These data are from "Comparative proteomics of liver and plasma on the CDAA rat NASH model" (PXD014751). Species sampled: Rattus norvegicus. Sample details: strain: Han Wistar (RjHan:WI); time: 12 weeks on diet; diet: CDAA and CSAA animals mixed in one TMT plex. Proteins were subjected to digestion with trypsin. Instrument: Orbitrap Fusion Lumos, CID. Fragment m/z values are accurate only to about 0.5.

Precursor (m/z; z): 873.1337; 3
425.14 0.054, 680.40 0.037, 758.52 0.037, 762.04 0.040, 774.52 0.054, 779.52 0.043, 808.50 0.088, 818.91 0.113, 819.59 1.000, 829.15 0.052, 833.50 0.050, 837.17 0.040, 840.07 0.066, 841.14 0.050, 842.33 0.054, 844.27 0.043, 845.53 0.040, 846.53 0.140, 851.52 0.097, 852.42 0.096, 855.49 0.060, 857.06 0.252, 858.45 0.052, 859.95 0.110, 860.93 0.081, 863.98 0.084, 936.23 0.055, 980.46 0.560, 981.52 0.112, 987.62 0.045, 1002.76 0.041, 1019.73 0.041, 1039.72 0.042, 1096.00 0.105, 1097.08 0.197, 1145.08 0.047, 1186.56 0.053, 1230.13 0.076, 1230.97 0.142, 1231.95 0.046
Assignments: 425.14 y3 +SYR, 980.46 y8, 808.50 y11++ +K[+229.1629]YD, 1145.08 y17++, 774.52 b5, 1002.76 b7 +VE, 680.40 b8++ +K[+229.1629], 762.04 b9++ +Y, 819.59 b10++ +D, 1039.72 b14++, 1097.08 b15++ +D, 863.98 y12-H2O++, 855.49 b6-H2O, 845.53 a6, 981.52 y8 iso1
Candidates, best first:
1) [+229.1629]-VQGIFVEK[+229.1629]YDPTIEDSYR [highly likely, 90%]
Mods: a TMT 6/10/11-plex tag on the N-terminus and a TMT 6/10/11-plex tag on K8
Molecular formula: C114[13C]8H187N25[15N]2O36
Monoisotopic mass: 2616.3841 Da
Cleavages seen: 8 of 17
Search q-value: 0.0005
Precursor neutral mass: 2616.379 Da
Specificity: one end was not made by the enzyme
Order not shown by the fragments: Q2-F5, V6-E7, P11-E14, S16-R18